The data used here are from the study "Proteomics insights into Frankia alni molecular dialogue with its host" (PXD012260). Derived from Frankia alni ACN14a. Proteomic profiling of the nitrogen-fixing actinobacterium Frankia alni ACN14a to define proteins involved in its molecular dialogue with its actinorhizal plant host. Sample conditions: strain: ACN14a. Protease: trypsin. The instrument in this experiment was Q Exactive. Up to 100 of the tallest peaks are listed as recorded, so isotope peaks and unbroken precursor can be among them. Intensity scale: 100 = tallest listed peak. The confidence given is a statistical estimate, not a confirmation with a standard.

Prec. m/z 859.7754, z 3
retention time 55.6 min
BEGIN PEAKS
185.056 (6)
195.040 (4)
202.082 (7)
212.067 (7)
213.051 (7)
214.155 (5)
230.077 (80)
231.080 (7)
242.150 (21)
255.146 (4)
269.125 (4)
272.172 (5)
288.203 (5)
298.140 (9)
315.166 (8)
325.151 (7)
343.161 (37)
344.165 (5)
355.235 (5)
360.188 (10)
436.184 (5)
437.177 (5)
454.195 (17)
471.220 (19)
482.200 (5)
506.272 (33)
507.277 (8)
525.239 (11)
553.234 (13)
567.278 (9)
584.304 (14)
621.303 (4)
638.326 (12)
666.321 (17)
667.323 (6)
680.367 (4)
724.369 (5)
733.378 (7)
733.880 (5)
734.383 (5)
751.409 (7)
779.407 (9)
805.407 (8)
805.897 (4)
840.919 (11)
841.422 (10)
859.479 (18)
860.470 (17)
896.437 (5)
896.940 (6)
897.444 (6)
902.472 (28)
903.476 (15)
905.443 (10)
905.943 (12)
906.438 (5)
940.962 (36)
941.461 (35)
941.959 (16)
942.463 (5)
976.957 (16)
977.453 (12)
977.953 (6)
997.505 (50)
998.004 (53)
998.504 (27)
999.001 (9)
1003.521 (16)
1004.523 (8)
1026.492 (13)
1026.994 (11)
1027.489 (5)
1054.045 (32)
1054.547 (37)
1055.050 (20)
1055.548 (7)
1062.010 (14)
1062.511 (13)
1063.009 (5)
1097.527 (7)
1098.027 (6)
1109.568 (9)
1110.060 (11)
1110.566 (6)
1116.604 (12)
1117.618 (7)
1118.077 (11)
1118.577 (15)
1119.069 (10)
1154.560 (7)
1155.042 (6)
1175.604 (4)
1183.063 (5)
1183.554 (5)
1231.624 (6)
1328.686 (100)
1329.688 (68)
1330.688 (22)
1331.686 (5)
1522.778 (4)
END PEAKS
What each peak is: 272.172 [y2 +PR], 506.272 [y4 +SF], 621.303 [y5 +D], 902.472 [y8 +PAL], 1003.521 [y9 +T], 1116.604 [y10 +I], 1231.624 [y11 +D], 1328.686 [y12 +P], 733.378 [y13^2+ +H], 1522.778 [y14 +G], 840.919 [y16^2+ +AS], 905.443 [y17^2+ +E], 940.962 [y18^2+ +A], 997.505 [y19^2+ +I], 1054.045 [y20^2+ +I], 1118.077 [y21^2+ +Q], 230.077 [b2 +DN], 343.161 [b3 +L], 471.220 [b4 +Q], 584.304 [b5 +I], 255.146 [y2-NH3], 724.369 [y13-H2O^2+], 896.437 [y17-H2O^2+], 1109.568 [y21-NH3^2+], 212.067 [b2-H2O], 213.051 [b2-NH3], 325.151 [b3-H2O], 454.195 [b4-NH3], 567.278 [b5-NH3], 680.367 [b6-NH3], 202.082 [a2], 315.166 [a3], 214.155 [int(LQ-CO)], 242.150 [int(LQ)], 355.235 [int(LQI)], 231.080 [b2 isotope], 344.165 [b3 isotope], 507.277 [y4 isotope], 733.880 [y13^2+ isotope], 734.383 [y13^2+ 2nd isotope], 841.422 [y16^2+ isotope], 896.940 [y17-H2O^2+ isotope], 897.444 [y17-H2O^2+ 2nd isotope], 903.476 [y8 isotope], 905.943 [y17^2+ isotope], 906.438 [y17^2+ 2nd isotope], 941.461 [y18^2+ isotope], 941.959 [y18^2+ 2nd isotope], 942.463 [y18^2+ 3rd isotope], 998.004 [y19^2+ isotope], 998.504 [y19^2+ 2nd isotope], 999.001 [y19^2+ 3rd isotope], 1004.523 [y9 isotope], 1054.547 [y20^2+ isotope], 1055.050 [y20^2+ 2nd isotope], 1055.548 [y20^2+ 3rd isotope], 1110.060 [y21-NH3^2+ isotope], 1110.566 [y21-NH3^2+ 2nd isotope], 1118.577 [y21^2+ isotope], 1119.069 [y21^2+ 2nd isotope], 1329.688 [y12 isotope], 1330.688 [y12 2nd isotope], 1331.686 [y12 3rd isotope]
Candidates:
- DNLQIIAEASGHPDITPALDSFPR: 0.90
Formula: C113H177N31O38; Precursor error: +6.7 ppm; Explained intensity: 77%; Bond coverage: 17 of 23; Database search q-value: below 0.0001; Protein match: ABC transporter ATP-binding protein (FRAAL1483, Q0RQN4); Observed mass: 2576.304 Da; Residues whose order the peaks leave open: D1-N2, A9-S10, P17-L19, S21-F22, P23-R24